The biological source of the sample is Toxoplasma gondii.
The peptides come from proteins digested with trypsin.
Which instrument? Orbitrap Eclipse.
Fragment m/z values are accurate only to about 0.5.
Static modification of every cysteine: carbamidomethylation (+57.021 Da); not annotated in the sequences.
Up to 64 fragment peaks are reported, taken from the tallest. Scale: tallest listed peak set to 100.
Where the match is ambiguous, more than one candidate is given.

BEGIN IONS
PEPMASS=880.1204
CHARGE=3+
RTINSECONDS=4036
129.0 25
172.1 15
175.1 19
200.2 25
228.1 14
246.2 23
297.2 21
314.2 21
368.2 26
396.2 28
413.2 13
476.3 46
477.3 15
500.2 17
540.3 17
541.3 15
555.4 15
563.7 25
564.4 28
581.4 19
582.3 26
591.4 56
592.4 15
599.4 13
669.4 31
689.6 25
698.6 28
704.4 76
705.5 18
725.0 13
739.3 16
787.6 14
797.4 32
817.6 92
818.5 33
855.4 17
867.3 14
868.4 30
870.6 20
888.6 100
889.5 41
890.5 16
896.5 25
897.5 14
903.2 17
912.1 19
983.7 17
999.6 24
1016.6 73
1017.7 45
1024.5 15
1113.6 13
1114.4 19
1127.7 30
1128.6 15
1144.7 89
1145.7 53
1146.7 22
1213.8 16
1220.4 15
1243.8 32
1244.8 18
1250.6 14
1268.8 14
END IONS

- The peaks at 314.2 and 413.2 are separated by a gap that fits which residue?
  The two peaks differ by 99.0; this matches valine (V), residue mass 99.1.

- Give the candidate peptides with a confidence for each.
  QANVSVKPDQAEQVQQALLDTEAR, probability 99%

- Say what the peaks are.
  888.6 = y8, 817.6 = y7, 1144.7 = y10, 704.4 = y6, 1016.6 = y9, 591.4 = y5, 1145.7 = y10 M+1, 476.3 = y4, 1017.7 = y9 M+1, 889.5 = y8 M+1, 818.5 = y7 M+1, 1243.8 = y11, 1127.7 = y10-NH3, 396.2 = b4-NH3, 698.6 = b13 2+, 582.3 = b6-NH3, 689.6 = b13-H2O 2+, 200.2 = b2, 999.6 = y9-NH3, 246.2 = y2, 314.2 = b3, 297.2 = b3-NH3, 581.4 = b6-H2O, 175.1 = y1, 705.5 = y6 M+1, 1244.8 = y11 M+1, 172.1 = a2, 1024.5 = b19 2+, 1220.4 = y22 2+, 592.4 = y5 M+1, 1128.6 = y10-NH3 M+1, 477.3 = y4 M+1, 1113.6 = y20 2+, 413.2 = b4, 599.4 = b6

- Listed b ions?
  b2, b3, b4, b6, b13 and b19.

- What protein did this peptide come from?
  Uncharacterized protein (TGME49_246990, S8G9E8), residues 445 to 468.

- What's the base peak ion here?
  Peak m/z 888.6 -> y8: the last 8 residues (ALLDTEAR), charge 1+.